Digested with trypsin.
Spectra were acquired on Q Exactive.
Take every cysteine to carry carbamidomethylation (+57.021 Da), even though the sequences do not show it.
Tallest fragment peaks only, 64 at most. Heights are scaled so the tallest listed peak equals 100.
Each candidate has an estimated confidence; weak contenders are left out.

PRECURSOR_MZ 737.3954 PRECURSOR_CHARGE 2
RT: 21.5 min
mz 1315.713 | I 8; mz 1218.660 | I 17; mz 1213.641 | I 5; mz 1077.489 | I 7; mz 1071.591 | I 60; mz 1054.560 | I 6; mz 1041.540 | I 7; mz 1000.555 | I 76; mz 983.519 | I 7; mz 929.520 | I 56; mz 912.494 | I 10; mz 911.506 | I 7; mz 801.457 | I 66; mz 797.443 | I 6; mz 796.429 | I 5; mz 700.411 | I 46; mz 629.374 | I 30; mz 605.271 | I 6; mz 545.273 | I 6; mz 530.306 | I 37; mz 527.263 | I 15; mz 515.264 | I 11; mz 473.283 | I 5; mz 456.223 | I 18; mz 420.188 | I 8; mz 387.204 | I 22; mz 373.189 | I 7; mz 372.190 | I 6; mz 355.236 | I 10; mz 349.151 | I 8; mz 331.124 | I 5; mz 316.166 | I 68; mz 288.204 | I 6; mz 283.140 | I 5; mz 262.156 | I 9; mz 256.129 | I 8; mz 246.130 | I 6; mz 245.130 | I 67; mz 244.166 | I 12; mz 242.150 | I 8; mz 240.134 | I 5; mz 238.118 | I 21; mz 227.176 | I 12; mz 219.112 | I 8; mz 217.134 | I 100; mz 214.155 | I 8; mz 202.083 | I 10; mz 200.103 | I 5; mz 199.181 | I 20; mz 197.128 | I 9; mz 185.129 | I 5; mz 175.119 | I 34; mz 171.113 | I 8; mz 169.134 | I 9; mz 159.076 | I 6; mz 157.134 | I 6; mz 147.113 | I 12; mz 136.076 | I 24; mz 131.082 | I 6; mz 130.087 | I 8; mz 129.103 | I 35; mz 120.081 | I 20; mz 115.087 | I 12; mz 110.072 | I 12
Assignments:
| m/z | ion |
|---|---|
| 120.081 | immonium F |
| 131.082 | a2 |
| 157.134 | AI-CO internal |
| 159.076 | b2 |
| 171.113 | AV internal |
| 175.119 | y1 |
| 185.129 | AI internal |
| 200.103 | AQ internal |
| 217.134 | PF-CO internal |
| 219.112 | FA internal |
| 238.118 | b3-H2O |
| 245.130 | PF internal |
| 256.129 | b3 |
| 288.204 | y2 |
| 316.166 | PFA internal |
| 372.190 | AAQT internal |
| 387.204 | PFAA internal |
| 456.223 | b5-H2O |
| 473.283 | y4 |
| 515.264 | PFAAQ internal |
| 527.263 | b6-H2O |
| 530.306 | y5 |
| 545.273 | b6 |
| 629.374 | y6 |
| 700.411 | y7 |
| 801.457 | y8 |
| 911.506 | y9-H2O |
| 912.494 | y9-NH3 |
| 929.520 | y9 |
| 1000.555 | y10 |
| 1054.560 | y11-NH3 |
| 1071.591 | y11 |
| 1218.660 | y12 |
| 1315.713 | y13 |
Call: GTPFAAQTAVGNAIR
Confidence: secure, 99%
Lower-ranked matches: none found
PTMs: none; Precursor mass error: +1.8 ppm; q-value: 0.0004; Residues the ladder does not order: G1-T2, N12-A13